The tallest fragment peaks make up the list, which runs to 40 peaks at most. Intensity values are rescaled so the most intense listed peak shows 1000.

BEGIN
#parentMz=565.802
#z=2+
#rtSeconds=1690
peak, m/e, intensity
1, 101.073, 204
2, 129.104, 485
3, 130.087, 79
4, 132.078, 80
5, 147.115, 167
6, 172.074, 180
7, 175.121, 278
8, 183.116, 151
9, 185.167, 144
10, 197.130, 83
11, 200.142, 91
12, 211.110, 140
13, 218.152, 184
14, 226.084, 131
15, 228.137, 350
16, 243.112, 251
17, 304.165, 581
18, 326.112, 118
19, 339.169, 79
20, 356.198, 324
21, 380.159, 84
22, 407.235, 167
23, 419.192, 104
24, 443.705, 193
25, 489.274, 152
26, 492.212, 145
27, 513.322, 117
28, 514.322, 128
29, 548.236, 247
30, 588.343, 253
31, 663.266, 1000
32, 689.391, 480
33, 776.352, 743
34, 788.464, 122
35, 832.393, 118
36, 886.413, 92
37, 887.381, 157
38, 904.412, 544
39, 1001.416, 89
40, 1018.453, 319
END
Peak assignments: 129.104 y1-H2O, 130.087 y1-NH3, 147.115 y1, 172.074 b2, 200.142 y2-H2O, 218.152 y2, 326.112 b4-NH3, 588.343 y6, 689.391 y7, 788.464 y8
Best match: GNGNVTAEAVAK
Reliability: high, 99%
Other contenders: none in contention
Mods: none | Formula: C46H79N15O18 | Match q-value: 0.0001 | From protein: CHAP domain-containing protein (KIJ12_01855, A0A9Q3SXI4) | Taxon: Leuconostoc gasicomitatum | Stretches of unproven order: G1-N2, G3-N4, A7-V10

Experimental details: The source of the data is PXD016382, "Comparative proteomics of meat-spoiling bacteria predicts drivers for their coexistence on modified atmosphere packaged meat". The sample: material: bacterial cells; medium: meat simulation medium; time: exponential growth phase. Digest: trypsin. Tandem mass spectra were obtained on Q Exactive HF-X by means of HCD fragmentation.